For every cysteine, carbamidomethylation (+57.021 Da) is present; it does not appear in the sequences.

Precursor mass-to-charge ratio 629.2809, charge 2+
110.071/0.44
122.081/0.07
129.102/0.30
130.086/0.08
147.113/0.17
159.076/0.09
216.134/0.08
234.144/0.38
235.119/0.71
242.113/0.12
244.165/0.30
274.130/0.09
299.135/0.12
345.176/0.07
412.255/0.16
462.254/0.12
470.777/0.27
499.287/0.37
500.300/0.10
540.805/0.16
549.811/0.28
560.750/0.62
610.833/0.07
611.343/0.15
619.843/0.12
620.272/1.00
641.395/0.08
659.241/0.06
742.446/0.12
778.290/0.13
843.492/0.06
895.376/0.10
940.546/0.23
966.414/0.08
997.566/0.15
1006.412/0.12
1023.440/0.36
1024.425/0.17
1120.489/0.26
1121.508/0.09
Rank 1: HPGATCGDVESK
ID confidence: 99%
Mods: only the fixed ones
Chemical formula: C50H80N16O20S
Mass error: +1.3 ppm
Explained intensity: 62%
Measured neutral mass: 1256.547 Da
Assigned peaks: 110.071 is H immonium | 129.102 is y1-H2O+ | 130.086 is y1-NH3+ | 147.113 is y1+ | 216.134 is y2-H2O+ | 234.144 is y2+ | 235.119 is b2+ | 274.130 is b3-H2O+ | 345.176 is y3-H2O+ | 462.254 is y4+ | 560.750 is y11++ | 620.272 is precursor-H2O++ | 778.290 is b8-H2O+ | 895.376 is b9+ | 966.414 is y9+ | 1006.412 is b10-H2O+ | 1023.440 is y10+ | 1024.425 is b10+ | 1120.489 is y11+

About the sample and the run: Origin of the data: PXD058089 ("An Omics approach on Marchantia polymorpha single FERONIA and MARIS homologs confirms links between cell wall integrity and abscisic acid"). Organism of origin: Marchantia polymorpha. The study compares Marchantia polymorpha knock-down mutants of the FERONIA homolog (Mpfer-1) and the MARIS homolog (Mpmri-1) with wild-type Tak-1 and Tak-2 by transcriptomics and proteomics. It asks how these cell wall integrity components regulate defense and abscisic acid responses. Recorded for this sample: run type: fraction series; material: thallus with rhizoids; pooled conditions: Tak-1, Tak-2, Mpfer-1, Mpmri-1; extract: strong cation exchange fractionation; fraction: SCX fraction 6. Cleaved with trypsin. Instrument: Q Exactive Plus; fragmentation: HCD.